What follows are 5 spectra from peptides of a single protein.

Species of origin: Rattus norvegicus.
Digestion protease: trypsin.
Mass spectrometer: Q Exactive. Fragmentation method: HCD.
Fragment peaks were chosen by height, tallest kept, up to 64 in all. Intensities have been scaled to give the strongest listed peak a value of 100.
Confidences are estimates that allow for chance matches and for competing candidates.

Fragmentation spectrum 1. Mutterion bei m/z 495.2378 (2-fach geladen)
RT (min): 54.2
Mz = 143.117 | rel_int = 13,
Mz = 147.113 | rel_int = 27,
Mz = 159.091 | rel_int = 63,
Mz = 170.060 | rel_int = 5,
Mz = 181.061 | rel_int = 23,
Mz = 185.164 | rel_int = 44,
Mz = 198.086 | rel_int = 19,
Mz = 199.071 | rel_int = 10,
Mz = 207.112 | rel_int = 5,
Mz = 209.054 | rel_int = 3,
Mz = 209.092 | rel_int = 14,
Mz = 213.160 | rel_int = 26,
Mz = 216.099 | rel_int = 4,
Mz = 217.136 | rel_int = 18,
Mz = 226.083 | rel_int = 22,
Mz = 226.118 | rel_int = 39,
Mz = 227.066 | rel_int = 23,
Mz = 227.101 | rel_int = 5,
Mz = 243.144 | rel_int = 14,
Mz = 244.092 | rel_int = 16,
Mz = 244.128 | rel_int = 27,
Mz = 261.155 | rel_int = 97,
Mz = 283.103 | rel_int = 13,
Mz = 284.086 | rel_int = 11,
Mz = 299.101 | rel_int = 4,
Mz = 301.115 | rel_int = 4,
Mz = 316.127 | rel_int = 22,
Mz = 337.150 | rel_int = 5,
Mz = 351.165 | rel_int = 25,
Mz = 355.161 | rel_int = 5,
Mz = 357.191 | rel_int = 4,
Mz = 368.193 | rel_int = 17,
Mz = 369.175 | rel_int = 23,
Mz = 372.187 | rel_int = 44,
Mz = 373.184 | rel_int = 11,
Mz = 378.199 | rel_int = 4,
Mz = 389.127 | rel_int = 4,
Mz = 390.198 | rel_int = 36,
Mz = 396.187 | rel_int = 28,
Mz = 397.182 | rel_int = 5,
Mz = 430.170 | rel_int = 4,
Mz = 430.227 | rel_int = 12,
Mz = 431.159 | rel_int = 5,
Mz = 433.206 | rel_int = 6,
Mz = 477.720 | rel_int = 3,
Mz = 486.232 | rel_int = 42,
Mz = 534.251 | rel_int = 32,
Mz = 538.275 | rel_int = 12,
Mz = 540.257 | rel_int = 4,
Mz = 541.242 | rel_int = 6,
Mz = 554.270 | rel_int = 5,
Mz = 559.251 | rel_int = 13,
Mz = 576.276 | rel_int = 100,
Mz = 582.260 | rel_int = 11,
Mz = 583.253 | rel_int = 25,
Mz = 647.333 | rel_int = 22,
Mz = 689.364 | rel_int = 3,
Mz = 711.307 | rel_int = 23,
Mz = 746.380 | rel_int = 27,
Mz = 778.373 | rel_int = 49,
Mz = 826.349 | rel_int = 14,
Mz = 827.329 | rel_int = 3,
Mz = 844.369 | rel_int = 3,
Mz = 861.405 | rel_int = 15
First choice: QDGLWENK [0.99]
Identified fragments:
y1: 147.113
W immonium: 159.091
a2: 216.099
b2-H2O: 226.083
b2-NH3: 227.066
y2-H2O: 243.144
b2: 244.092
y2-NH3: 244.128
y2: 261.155
b3-H2O: 283.103
b3-NH3: 284.086
b3: 301.115
internal-WE: 316.127
internal-GLW: 357.191
y3-H2O: 372.187
y3: 390.198
b4-H2O: 396.187
internal-WEN: 430.170
precursor-H2O(2+): 486.232
y4-NH3: 559.251
y4: 576.276
b5-NH3: 583.253
y5: 689.364
b6-H2O: 711.307
y6: 746.380
y7: 861.405

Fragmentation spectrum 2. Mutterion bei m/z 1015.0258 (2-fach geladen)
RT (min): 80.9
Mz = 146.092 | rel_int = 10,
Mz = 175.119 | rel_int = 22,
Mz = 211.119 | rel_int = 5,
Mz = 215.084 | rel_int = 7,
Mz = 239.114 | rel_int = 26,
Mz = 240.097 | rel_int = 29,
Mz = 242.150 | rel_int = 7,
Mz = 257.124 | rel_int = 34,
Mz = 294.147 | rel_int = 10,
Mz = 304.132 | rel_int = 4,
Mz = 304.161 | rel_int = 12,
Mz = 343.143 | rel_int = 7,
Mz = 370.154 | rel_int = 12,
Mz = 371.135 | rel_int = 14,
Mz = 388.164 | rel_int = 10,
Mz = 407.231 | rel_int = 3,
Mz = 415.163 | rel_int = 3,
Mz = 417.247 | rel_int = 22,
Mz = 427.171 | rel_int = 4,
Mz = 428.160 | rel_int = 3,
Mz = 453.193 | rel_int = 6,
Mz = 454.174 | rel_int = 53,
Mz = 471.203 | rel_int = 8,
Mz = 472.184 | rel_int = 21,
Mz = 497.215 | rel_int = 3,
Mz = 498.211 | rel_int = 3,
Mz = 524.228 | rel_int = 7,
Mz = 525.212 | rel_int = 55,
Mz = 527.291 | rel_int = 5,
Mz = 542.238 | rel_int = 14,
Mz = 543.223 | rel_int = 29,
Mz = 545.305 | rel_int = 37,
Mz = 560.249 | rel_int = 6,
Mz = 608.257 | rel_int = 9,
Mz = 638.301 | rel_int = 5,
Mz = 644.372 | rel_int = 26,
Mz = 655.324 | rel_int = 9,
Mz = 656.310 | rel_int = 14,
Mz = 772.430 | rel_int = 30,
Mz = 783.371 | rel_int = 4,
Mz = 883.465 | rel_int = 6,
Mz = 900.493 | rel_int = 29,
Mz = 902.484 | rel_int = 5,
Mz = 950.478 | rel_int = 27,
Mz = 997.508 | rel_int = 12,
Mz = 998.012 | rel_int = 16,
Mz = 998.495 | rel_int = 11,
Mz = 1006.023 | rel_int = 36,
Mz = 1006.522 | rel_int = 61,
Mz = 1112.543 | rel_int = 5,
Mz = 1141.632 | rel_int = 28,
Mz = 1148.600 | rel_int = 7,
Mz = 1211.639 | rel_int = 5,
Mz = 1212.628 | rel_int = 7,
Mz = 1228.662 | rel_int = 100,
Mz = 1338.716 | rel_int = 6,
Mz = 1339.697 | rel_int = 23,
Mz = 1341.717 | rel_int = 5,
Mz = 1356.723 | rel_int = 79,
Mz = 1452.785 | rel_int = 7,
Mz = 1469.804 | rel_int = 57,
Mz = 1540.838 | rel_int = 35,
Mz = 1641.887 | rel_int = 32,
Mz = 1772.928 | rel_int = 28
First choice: QQMTALQSQLQQVQLER [0.99]
Identified fragments:
y1: 175.119
b2-H2O: 239.114
b2-NH3: 240.097
internal-LQ: 242.150
b2: 257.124
internal-MTA: 304.132
y2: 304.161
b3-H2O: 370.154
b3-NH3: 371.135
b3: 388.164
y3: 417.247
b4-H2O: 471.203
b4-NH3: 472.184
y4-H2O: 527.291
b5-H2O: 542.238
b5-NH3: 543.223
y4: 545.305
b5: 560.249
y5: 644.372
b6-H2O: 655.324
b6-NH3: 656.310
y6: 772.430
y7-NH3: 883.465
y7: 900.493
precursor-H2O(2+): 1006.023
precursor-NH3(2+): 1006.522
b10-NH3: 1112.543
y9: 1141.632
y10-NH3: 1211.639
y10: 1228.662
y11-H2O: 1338.716
y11-NH3: 1339.697
y11: 1356.723
y12-NH3: 1452.785
y12: 1469.804
y13: 1540.838
y14: 1641.887
y15: 1772.928

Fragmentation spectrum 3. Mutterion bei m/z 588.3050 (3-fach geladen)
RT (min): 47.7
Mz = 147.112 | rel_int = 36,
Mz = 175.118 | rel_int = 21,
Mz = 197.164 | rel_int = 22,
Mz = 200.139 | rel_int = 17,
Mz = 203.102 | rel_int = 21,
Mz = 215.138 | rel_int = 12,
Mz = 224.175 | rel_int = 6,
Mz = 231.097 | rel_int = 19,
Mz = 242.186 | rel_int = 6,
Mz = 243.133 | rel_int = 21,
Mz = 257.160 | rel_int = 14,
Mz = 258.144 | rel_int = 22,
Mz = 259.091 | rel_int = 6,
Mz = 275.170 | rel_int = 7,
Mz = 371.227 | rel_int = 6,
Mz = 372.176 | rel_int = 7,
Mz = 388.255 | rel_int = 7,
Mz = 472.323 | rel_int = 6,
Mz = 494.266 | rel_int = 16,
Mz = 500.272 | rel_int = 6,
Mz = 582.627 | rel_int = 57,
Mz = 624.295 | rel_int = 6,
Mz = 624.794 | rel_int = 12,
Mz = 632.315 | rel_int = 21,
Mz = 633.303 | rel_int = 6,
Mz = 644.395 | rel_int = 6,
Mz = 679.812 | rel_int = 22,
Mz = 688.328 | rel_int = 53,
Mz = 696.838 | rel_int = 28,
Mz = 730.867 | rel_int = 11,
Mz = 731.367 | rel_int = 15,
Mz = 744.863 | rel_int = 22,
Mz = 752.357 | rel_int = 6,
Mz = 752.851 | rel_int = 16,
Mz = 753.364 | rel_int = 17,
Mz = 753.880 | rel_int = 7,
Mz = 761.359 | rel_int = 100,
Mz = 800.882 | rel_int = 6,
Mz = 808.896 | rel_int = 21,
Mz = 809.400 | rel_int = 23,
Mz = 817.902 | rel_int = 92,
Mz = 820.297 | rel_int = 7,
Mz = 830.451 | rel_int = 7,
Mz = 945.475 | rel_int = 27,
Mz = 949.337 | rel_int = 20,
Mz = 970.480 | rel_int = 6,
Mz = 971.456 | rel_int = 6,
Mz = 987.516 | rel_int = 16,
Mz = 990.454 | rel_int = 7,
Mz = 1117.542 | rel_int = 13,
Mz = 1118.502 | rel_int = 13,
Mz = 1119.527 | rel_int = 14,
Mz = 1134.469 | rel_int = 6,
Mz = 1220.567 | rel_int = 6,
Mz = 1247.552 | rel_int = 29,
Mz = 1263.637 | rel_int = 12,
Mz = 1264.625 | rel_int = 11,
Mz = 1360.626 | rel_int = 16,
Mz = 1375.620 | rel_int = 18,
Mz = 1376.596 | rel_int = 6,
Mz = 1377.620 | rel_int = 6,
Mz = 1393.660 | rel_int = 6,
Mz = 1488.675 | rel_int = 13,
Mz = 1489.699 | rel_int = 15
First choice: KLEEFEGEREQLQK [0.99]
Identified fragments:
y1: 147.112
internal-LE-CO: 215.138
b2-H2O: 224.175
internal-EE-CO: 231.097
b2: 242.186
internal-LE: 243.133
y2-H2O: 257.160
y2-NH3: 258.144
internal-EE: 259.091
y2: 275.170
b3: 371.227
internal-LEE: 372.176
y3: 388.255
y8(2+): 494.266
b4: 500.272
precursor-NH3(3+): 582.627
b10(2+): 624.295
y10(2+): 632.315
b11-NH3(2+): 679.812
b11(2+): 688.328
y11(2+): 696.838
b12(2+): 744.863
y12-H2O(2+): 752.357
y12-NH3(2+): 752.851
y12(2+): 761.359
b13(2+): 808.896
y13-NH3(2+): 809.400
y13(2+): 817.902
y8-NH3: 970.480
y8: 987.516
y10: 1263.637

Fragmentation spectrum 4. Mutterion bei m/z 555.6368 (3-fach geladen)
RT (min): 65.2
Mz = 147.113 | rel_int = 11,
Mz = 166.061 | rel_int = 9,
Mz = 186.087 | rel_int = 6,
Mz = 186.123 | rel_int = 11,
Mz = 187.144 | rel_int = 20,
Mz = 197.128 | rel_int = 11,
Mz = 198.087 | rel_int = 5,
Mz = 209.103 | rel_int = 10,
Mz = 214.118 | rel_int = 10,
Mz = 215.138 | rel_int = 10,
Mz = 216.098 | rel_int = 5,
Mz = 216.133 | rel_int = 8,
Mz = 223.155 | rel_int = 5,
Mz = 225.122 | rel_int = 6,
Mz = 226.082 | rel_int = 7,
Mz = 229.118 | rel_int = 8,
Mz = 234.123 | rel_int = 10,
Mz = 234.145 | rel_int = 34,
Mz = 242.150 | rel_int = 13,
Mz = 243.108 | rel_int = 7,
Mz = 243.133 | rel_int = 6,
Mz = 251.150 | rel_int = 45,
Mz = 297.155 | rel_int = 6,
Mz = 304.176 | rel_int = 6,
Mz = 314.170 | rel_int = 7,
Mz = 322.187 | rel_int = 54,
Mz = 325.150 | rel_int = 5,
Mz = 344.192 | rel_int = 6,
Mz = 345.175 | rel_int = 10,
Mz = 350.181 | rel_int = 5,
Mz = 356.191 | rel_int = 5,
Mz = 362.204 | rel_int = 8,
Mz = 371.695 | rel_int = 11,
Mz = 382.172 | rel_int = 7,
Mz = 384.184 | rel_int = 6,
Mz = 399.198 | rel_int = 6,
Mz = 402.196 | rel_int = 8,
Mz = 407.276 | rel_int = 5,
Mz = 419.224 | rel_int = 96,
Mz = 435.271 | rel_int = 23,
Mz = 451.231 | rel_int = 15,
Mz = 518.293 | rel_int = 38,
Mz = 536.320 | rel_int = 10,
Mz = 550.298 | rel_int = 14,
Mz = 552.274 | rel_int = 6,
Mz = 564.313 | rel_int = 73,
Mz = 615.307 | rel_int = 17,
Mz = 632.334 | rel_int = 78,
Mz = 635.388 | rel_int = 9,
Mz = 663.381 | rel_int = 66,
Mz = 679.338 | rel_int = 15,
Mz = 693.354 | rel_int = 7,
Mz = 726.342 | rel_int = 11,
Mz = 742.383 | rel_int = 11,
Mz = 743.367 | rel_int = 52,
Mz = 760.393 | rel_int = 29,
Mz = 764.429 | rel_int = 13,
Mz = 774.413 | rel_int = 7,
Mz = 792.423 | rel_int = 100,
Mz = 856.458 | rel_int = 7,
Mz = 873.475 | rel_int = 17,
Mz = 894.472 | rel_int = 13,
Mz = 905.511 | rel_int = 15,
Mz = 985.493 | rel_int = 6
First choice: IHALEVELQNVGQSK [0.99]
Identified fragments:
y1: 147.113
internal-GQ: 186.087
internal-NV-CO: 186.123
internal-QS-H2O: 198.087
internal-HA: 209.103
internal-NV: 214.118
internal-LE-CO: 215.138
internal-QS: 216.098
y2-H2O: 216.133
a2: 223.155
internal-LE-H2O: 225.122
internal-EV: 229.118
y2: 234.145
internal-LQ: 242.150
internal-QN: 243.108
internal-LE: 243.133
b2: 251.150
b3-H2O: 304.176
internal-ALE: 314.170
b3: 322.187
y3-H2O: 344.192
y3-NH3: 345.175
internal-LQN: 356.191
y3: 362.204
y7-H2O(2+): 371.695
internal-QNVG: 399.198
y4-NH3: 402.196
a4: 407.276
y4: 419.224
b4: 435.271
internal-HALE: 451.231
y5: 518.293
a5: 536.320
b5: 564.313
y6-NH3: 615.307
y6: 632.334
a6: 635.388
b6: 663.381
y7-H2O: 742.383
y7-NH3: 743.367
y7: 760.393
a7: 764.429
b7-H2O: 774.413
b7: 792.423
y8-NH3: 856.458
y8: 873.475
b8: 905.511
y9-NH3: 985.493

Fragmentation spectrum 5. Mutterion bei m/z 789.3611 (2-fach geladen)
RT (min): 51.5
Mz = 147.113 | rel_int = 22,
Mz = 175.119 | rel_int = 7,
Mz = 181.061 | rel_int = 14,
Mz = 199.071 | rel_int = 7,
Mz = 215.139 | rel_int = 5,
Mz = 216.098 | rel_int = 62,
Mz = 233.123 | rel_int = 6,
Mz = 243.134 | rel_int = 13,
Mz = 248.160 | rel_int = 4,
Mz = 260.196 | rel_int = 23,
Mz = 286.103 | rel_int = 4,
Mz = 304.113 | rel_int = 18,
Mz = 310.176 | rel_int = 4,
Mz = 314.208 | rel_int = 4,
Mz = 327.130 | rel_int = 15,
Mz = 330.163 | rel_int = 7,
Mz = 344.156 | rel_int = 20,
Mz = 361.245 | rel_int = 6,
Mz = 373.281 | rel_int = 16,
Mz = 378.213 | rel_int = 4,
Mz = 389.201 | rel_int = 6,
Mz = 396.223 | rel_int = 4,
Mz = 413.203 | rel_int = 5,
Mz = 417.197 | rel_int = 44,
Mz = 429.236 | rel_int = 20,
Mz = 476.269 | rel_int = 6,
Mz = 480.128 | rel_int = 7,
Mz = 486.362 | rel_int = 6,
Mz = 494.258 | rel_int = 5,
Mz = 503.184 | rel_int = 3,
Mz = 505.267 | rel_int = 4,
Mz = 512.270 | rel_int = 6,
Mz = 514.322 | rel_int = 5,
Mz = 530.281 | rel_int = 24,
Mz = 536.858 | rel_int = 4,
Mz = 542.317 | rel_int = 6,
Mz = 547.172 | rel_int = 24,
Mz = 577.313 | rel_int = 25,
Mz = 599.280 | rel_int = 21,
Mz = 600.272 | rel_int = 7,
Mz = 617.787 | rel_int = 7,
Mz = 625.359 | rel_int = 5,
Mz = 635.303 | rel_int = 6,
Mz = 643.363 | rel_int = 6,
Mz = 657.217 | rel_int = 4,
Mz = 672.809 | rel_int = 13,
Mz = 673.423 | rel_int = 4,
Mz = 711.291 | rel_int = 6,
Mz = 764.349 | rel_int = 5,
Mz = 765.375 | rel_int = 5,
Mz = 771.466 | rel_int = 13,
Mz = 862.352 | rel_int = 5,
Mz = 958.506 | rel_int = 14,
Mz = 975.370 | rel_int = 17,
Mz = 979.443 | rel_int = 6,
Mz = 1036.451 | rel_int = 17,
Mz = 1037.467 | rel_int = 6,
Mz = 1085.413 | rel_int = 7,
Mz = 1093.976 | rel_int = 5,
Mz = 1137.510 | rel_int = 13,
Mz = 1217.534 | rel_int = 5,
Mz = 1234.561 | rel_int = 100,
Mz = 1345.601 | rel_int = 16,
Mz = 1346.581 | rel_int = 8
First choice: SQQPTGSQEMEDLK [0.99]
Identified fragments:
y1: 147.113
b2-NH3: 199.071
b2: 216.098
y2: 260.196
b3-NH3: 327.130
b3: 344.156
b6: 599.280
y11(2+): 617.787
y5: 635.303
y12-H2O(2+): 672.809
y6: 764.349
y8: 979.443
y10: 1137.510
y11-NH3: 1217.534
y11: 1234.561
y12-NH3: 1345.601

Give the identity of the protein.
Golgin A3 (Golga3, D3ZLD5).

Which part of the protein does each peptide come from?
QDGLWENK (8-15), QQMTALQSQLQQVQLER (534-550), KLEEFEGEREQLQK (669-682), IHALEVELQNVGQSK (1040-1054), SQQPTGSQEMEDLK (1273-1286).

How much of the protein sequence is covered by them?
The protein has 1487 residues and they cover 68 of them (5%).